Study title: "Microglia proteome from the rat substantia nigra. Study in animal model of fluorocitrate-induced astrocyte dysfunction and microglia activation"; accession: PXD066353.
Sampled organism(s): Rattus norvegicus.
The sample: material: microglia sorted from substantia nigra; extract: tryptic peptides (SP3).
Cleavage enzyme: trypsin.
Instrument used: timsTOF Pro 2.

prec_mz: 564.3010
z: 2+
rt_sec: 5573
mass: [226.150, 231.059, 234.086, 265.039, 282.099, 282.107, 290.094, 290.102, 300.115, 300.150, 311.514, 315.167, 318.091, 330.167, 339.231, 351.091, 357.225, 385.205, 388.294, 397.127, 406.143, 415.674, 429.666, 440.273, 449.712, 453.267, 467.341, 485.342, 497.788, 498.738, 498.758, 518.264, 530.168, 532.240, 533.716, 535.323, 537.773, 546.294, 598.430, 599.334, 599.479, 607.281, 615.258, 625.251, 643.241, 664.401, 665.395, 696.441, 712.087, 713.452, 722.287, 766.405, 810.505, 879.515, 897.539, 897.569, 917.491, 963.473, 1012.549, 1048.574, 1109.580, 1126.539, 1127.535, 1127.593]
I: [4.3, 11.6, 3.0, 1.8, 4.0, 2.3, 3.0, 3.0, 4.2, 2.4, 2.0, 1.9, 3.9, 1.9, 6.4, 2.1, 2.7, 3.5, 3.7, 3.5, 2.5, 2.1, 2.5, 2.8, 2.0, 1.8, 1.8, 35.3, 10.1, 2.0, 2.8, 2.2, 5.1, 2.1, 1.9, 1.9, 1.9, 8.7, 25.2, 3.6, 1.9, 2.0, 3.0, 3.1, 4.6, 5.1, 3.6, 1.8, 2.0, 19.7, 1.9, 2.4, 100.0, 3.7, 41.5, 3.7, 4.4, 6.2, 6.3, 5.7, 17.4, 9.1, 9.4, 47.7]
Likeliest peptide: DDSPDLPKLK (0.99)
PTMs: none | Calculated mass: 1126.5870 Da | Matched intensity: 72% | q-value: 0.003 | Species: Bos taurus | Precursor neutral mass: 1126.587 Da | Order taken from the database: K8-K10
Ion assignments:
- b2, 231.059
- int. DSP-H2O, 282.107
- a3, 290.102
- int. DSP, 300.115
- b3, 318.091
- y6++, 357.225
- y3, 388.294
- b4-H2O, 397.127
- y8-H2O++, 440.273
- y4, 485.342
- y9-H2O++, 497.788
- b5, 530.168
- y5, 598.430
- a6, 615.258
- b6-H2O, 625.251
- b6, 643.241
- int. PDLPKL, 664.401
- y6-NH3, 696.441
- y6, 713.452
- b7-H2O, 722.287
- y7, 810.505
- y8-H2O, 879.515
- y8, 897.539
- b9-H2O, 963.473
- y9, 1012.549
- p, 1127.593